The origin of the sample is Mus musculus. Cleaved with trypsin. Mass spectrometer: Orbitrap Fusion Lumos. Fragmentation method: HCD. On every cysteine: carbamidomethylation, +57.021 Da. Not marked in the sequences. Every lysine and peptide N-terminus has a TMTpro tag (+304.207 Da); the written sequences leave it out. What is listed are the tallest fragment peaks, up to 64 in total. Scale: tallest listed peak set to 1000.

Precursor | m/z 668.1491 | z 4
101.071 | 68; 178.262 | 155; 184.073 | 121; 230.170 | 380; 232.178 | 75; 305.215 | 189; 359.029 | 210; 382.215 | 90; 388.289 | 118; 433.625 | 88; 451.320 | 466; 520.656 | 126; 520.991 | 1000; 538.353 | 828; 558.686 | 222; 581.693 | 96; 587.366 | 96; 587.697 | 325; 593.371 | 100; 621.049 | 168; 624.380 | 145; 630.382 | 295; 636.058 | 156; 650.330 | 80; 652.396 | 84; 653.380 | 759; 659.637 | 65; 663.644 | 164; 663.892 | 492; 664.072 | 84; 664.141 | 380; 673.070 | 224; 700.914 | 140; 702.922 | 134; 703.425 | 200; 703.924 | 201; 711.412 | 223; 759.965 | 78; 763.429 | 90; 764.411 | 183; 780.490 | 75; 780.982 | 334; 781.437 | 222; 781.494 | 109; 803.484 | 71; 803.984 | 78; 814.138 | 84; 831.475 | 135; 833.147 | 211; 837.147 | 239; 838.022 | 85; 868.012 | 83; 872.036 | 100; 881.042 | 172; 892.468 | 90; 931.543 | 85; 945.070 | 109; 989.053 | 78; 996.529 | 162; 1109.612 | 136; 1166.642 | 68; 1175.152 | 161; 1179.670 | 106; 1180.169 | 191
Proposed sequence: KKEFDISQQN(+0.98)SK
Chance of being right: 95%
Modified residues: deamidation on N10
Chemical formula: C94[13C]28H201N21[15N]8O35
Calculated monoisotopic mass: 2668.5542 Da
Error: +4.9 ppm
Backbone bonds with an ion: 8 of 11
From protein: Myosin-6 (Myh6, Q02566)
Order taken from the database: K1-E3, F4-D5
Marked peaks:
  101.071 immonium Q
  305.215 intact tag
  382.215 y4-H2O++
  433.625 b3+++
  451.320 y1
  520.991 b5+++
  538.353 y2
  558.686 b6+++
  587.697 b7+++
  630.382 b8+++
  653.380 y3
  663.644 prec-H2O++++
  663.892 prec-NH3++++
  664.141 prec-NH3++++ M+1
  673.070 b9+++
  711.412 b10+++
  763.429 y4-H2O
  764.411 y4-NH3
  780.982 b5++
  781.437 y4
  872.036 b7-H2O++
  881.042 b7++
  892.468 y5-NH3
  945.070 b8++
  996.529 y6
  1109.612 y7